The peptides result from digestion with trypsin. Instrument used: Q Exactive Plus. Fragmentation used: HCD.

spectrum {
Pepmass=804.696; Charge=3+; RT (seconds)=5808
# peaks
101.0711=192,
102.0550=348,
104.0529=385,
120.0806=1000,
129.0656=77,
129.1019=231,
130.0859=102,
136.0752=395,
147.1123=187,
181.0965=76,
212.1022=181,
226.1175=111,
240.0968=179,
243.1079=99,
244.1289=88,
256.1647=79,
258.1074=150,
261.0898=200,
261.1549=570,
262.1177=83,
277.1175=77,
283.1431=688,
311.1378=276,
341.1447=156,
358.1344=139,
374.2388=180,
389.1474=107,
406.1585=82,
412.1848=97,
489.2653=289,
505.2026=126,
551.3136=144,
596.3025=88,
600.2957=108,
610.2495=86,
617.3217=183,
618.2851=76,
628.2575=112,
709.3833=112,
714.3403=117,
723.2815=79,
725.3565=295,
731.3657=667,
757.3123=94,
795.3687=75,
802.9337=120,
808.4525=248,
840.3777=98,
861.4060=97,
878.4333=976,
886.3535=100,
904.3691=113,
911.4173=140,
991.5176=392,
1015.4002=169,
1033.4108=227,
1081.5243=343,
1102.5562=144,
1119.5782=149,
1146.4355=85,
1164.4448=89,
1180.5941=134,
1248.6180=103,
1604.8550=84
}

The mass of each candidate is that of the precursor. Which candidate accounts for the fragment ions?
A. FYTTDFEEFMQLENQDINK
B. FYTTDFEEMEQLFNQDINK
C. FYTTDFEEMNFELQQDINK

B (FYTTDFEEMEQLFNQDINK). Matched b and y ion counts: 11 for A, 16 for B and 12 for C.

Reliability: 99%
Ion assignments:
m/z 120.0806: immonium F
m/z 878.4333: y(7)
m/z 283.1431: a(2)
m/z 731.3657: y(6)
m/z 261.1549: y(2)
m/z 136.0752: immonium Y
m/z 991.5176: y(8)
m/z 104.0529: immonium M
m/z 102.0550: immonium E
m/z 489.2653: y(4)
m/z 311.1378: b(2)
m/z 129.1019: y(1)-H2O
m/z 1033.4108: b(8)
m/z 261.0898: int EM
m/z 101.0711: immonium Q
m/z 147.1123: y(1)
m/z 617.3217: y(5)
m/z 374.2388: y(3)
m/z 240.0968: int EQ-H2O
m/z 1015.4002: b(8)-H2O
m/z 258.1074: int EQ
m/z 1119.5782: y(9)
m/z 1102.5562: y(9)-NH3
m/z 358.1344: int NQD
m/z 505.2026: int FNQD
m/z 714.3403: y(6)-NH3
m/z 904.3691: b(7)
m/z 628.2575: b(5)
m/z 600.2957: y(5)-NH3
m/z 389.1474: int MEQ
m/z 1248.6180: y(10)
m/z 130.0859: y(1)-NH3
m/z 886.3535: b(7)-H2O
m/z 243.1079: int NQ
m/z 412.1848: b(3)
m/z 861.4060: y(7)-NH3
m/z 757.3123: b(6)-H2O
m/z 1164.4448: b(9)
m/z 244.1289: y(2)-NH3
m/z 610.2495: b(5)-H2O
m/z 1146.4355: b(9)-H2O
m/z 262.1177: int FN
m/z 406.1585: int FEE
m/z 277.1175: int FE